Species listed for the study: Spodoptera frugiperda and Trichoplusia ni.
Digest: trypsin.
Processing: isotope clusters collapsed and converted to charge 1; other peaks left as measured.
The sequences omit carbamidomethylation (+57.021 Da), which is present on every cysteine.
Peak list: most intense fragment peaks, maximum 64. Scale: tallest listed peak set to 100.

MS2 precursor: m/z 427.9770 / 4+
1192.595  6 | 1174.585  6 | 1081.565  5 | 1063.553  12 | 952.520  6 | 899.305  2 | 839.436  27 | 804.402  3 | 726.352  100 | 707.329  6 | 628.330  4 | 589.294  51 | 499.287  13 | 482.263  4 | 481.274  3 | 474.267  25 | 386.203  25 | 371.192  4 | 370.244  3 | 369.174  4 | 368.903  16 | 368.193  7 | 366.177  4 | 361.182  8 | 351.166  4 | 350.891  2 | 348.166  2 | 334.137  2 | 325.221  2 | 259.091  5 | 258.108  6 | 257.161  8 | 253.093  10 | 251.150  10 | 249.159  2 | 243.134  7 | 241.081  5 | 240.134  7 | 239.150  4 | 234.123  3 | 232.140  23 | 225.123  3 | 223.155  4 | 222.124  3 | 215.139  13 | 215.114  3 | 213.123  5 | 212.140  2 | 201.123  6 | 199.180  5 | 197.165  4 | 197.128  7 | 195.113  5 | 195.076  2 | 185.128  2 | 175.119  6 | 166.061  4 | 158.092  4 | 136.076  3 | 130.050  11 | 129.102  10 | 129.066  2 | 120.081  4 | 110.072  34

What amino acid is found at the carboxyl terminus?
Arginine (R)

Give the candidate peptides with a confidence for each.
KQELEELLHDLEGR
Probability correct: 0.99

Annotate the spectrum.
110.072 Imm-H
120.081 b2-H2O^2
158.092 y1-NH3
175.119 y1
215.114 y2-NH3
215.139 int. EL-CO
223.155 int. LH-CO
225.123 int. EL-H2O
232.140 y2
239.150 b2-H2O
240.134 b2-NH3
241.081 int. EE-H2O
243.134 int. EL
251.150 int. LH
253.093 int. HD
257.161 b2
258.108 int. QE
259.091 int. EE
361.182 y3
366.177 int. LHD
368.193 b3-H2O
369.174 b3-NH3
371.192 int. QEL
386.203 b3
474.267 y4
481.274 b4-H2O
482.263 b4-NH3
499.287 b4
589.294 y5
628.330 b5
726.352 y6
839.436 y7
952.520 y8
1063.553 y9-H2O
1081.565 y9
1192.595 y10-H2O

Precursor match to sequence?
The calculated m/z is 427.9771, so the error is -0.2 ppm.